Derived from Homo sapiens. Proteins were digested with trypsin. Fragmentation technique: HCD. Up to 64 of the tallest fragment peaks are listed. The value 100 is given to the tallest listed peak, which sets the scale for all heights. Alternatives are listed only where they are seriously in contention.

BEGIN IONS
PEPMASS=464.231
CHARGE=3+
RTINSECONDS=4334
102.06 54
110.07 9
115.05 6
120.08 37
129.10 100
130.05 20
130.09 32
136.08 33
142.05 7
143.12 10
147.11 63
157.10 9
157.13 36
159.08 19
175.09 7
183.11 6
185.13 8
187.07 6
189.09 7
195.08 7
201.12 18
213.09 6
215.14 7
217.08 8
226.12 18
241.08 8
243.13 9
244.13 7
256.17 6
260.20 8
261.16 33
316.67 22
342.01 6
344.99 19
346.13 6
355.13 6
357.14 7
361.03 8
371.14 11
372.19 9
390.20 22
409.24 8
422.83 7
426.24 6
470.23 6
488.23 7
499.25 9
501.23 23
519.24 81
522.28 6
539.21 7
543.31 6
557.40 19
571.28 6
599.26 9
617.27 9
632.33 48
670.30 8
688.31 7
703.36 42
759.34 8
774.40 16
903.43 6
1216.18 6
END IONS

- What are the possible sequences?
  TGISEEAAIEENK
Certainty: confident, 99%
Runners-up: none

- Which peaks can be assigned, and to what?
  {"147.11": "y(1)", "261.16": "y(2)", "390.20": "y(3)", "519.24": "y(4)", "632.33": "y(5)", "316.67": "y(5)²⁺", "703.36": "y(6)", "774.40": "y(7)", "903.43": "y(8)", "159.08": "b(2)", "488.23": "b(5)", "617.27": "b(6)", "688.31": "b(7)", "759.34": "b(8)", "129.10": "y(1)-H2O", "130.09": "y(1)-NH3", "244.13": "y(2)-NH3", "372.19": "y(3)-H2O", "501.23": "y(4)-H2O", "470.23": "b(5)-H2O", "599.26": "b(6)-H2O", "670.30": "b(7)-H2O", "157.13": "AI-CO internal", "183.11": "IS-H2O internal", "185.13": "AI internal", "189.09": "SE-CO internal", "201.12": "IS internal", "215.14": "IE-CO internal", "217.08": "SE internal", "243.13": "IE internal", "256.17": "AAI internal", "346.13": "SEE internal", "102.06": "immonium E"}

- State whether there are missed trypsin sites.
  No missed sites.

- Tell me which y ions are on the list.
  y1, y2, y3, y4, y5, y6, y7 and y8.